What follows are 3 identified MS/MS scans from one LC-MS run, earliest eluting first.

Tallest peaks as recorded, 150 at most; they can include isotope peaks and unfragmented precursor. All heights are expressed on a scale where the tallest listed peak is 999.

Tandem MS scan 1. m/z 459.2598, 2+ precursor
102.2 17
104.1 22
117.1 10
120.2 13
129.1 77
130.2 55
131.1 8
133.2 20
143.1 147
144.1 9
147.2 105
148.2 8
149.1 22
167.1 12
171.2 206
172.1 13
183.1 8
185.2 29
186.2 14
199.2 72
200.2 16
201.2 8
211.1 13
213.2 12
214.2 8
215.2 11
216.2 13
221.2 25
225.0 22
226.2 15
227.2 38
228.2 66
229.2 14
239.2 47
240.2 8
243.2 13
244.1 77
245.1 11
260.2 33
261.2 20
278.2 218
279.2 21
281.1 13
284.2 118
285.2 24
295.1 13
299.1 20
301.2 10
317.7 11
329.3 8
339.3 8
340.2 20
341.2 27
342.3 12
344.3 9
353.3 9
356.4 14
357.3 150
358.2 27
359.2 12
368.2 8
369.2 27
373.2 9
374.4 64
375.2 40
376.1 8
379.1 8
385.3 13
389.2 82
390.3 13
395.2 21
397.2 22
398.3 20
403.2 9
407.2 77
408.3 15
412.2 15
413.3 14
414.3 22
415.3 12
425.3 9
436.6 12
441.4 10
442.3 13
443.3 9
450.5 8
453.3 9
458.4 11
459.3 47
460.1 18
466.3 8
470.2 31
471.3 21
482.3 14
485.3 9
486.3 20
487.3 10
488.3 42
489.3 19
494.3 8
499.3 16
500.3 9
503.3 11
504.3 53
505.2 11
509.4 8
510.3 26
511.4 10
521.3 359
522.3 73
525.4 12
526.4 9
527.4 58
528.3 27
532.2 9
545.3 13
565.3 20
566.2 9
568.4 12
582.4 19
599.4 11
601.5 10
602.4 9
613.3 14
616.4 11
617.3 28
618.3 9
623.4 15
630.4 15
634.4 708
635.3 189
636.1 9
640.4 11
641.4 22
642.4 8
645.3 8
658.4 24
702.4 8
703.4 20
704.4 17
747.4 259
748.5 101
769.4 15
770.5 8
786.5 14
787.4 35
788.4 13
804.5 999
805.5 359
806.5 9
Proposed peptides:
1. LGILNEMK (high, 99%)
Mods: none | Chemical formula: C40H72N10O12S | Error: -0.2 ppm | Matched intensity: 65% | Protein's organism: Ruminiclostridium cellulolyticum | Observed mass: 916.505 Da | Residues whose order the peaks leave open: none
Interpreted peaks: y1 +K at 147.2, y2 +M at 278.2, y3 +E at 407.2, y4 +N at 521.3, y5 +L at 634.4, y6 +I at 747.4, y7 +G at 804.5, b2 +LG at 171.2, b3 +I at 284.2, b4 +L at 397.2, y1-H2O at 129.1, y2-H2O at 260.2, y3-H2O at 389.2, y4-NH3 at 504.3, y5-NH3 at 617.3, y7-NH3 at 787.4, a2 at 143.1, M immonium at 104.1, y3-H2O 13C at 390.3, y3 13C at 408.3, y4-NH3 13C at 505.2, y4 13C at 522.3, y5-NH3 13C at 618.3, y5 13C at 635.3, y6 13C at 748.5, y7-NH3 13C at 788.4, y7 13C at 805.5

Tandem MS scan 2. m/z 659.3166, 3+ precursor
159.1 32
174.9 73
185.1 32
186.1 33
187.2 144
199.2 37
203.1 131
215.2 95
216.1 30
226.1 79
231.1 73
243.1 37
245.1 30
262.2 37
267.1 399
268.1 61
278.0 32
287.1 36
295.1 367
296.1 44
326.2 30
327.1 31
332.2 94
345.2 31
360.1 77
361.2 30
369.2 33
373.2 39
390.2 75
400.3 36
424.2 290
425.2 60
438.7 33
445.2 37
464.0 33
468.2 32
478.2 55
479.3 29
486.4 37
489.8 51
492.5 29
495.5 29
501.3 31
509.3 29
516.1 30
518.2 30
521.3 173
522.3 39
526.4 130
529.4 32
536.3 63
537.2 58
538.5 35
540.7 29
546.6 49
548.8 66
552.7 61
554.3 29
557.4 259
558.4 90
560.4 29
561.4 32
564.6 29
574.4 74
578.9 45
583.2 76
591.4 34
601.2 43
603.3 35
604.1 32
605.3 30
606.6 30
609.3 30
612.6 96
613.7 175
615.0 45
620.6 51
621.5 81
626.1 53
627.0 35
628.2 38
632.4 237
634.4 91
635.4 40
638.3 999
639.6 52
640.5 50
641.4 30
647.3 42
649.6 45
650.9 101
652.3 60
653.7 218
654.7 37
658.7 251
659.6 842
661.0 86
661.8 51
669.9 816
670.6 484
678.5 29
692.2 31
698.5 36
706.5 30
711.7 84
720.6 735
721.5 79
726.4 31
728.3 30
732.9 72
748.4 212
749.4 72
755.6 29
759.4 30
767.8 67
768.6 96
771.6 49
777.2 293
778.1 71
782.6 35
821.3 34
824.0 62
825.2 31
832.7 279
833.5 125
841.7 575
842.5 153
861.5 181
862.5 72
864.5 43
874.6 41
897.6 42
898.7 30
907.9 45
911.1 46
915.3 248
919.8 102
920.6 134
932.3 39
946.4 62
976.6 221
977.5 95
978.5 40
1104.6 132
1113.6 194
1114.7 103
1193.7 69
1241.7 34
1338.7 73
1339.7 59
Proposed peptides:
1. M[Oxidation]FEITPQHDLNIMQSR (high, 99%)
Mods: oxidation on M1 | Chemical formula: C84H134N24O27S2 | Error: -0.6 ppm | Matched intensity: 49% | Protein's organism: Ruminiclostridium cellulolyticum | Observed mass: 1974.928 Da | Residues whose order the peaks leave open: S15-R16
Interpreted peaks: y2 +SR at 262.2, y3 +Q at 390.2, y4 +M at 521.3, y5 +I at 634.4, y6 +N at 748.4, y7 +L at 861.5, y8 +D at 976.6, y9 +H at 1113.6, y9²⁺ at 557.4, y10 +Q at 1241.7, y10²⁺ at 621.5, y11 +P at 1338.7, y11²⁺ at 669.9, y12²⁺ +T at 720.6, y13²⁺ +I at 777.2, y14²⁺ +E at 841.7, y15²⁺ +F at 915.3, b2 +M[Oxidation]F at 295.1, b3 +E at 424.2, b5 +IT at 638.3, y10-H2O²⁺ at 612.6, y14-H2O²⁺ at 832.7, a2 at 267.1, parent-H2O³⁺ at 653.7, b3 13C at 425.2, y4 13C at 522.3, y5 13C at 635.4, y6 13C at 749.4, y7 13C at 862.5, y8 13C at 977.5, y9 13C at 1114.7, y11 13C at 1339.7

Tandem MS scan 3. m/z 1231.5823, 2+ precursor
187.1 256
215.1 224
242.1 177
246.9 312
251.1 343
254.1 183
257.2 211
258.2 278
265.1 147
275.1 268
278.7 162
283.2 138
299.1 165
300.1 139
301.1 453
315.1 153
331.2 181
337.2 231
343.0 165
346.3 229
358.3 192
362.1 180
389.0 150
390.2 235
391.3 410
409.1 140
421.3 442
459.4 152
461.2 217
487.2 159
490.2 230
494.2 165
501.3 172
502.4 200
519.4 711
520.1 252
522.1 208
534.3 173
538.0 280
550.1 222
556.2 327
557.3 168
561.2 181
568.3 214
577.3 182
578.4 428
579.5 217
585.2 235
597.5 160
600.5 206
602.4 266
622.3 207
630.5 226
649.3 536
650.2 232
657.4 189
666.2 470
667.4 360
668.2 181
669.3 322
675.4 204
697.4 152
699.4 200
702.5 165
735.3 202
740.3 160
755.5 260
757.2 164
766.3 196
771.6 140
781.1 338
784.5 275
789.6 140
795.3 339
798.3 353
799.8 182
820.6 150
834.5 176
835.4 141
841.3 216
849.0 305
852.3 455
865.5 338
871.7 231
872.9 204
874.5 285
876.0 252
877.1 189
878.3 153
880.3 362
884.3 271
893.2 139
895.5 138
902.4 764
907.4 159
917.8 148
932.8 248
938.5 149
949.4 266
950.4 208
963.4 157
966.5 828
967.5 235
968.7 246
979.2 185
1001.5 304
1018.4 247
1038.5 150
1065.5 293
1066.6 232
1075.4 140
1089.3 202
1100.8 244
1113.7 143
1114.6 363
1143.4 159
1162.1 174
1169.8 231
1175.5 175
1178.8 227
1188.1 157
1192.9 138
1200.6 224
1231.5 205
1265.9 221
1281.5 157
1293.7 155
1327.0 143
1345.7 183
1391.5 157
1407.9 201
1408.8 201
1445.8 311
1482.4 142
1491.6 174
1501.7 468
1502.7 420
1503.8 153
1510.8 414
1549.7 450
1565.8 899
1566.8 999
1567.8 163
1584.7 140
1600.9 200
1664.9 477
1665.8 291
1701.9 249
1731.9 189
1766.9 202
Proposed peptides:
1. ITGFDYTVGTNDLVNGEM[Oxidation]MLQK (fairly high, 95%)
2. ITGFDYTVGTNDLVNGEMM[Oxidation]LQK (very low, 5%)
Mods: oxidation on M18 | Chemical formula: C106H168N26O37S2 | Error: -0.2 ppm | Matched intensity: 27% | Protein's organism: Ruminiclostridium cellulolyticum | Observed mass: 2461.150 Da | Residues whose order the peaks leave open: I1-T2, G3-D5, G9-N11, M19-L20, Q21-K22
Interpreted peaks, assuming the first: y2 +QK at 275.1, y4 +ML at 519.4, y5 +M[Oxidation] at 666.2, y6 +E at 795.3, y7 +G at 852.3, y8 +N at 966.5, y9 +V at 1065.5, y10 +L at 1178.8, y11 +D at 1293.7, y14 +GTN at 1565.8, y15 +V at 1664.9, b2 +IT at 215.1, b5 +GFD at 534.3, b6 +Y at 697.4, b7 +T at 798.3, y2-H2O at 257.2, y2-NH3 at 258.2, y4-H2O at 501.3, y5-NH3 at 649.3, b3-H2O at 254.1, a2 at 187.1, a4 at 391.3, y5-NH3 13C at 650.2, y8 13C at 967.5, y9 13C at 1066.6, y14 13C at 1566.8, y15 13C at 1665.8

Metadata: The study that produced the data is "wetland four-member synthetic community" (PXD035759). Sample conditions: organism: Ruminiclostridium cellulolyticum + Desulfovibrio vulgaris + Methanospirillum hungatei + Methanosaeta concilii; strain: H10 + Hildenborough + JF-1 + GP6; material: cells (quad-culture cell pellet); medium: modified VM medium with 10 g/L cellulose. The proteins underwent trypsin digestion. The measurements used LTQ Orbitrap Elite as the mass spectrometer and HCD for fragmentation. Fragments were measured at unit resolution, so match them within 0.5 m/z.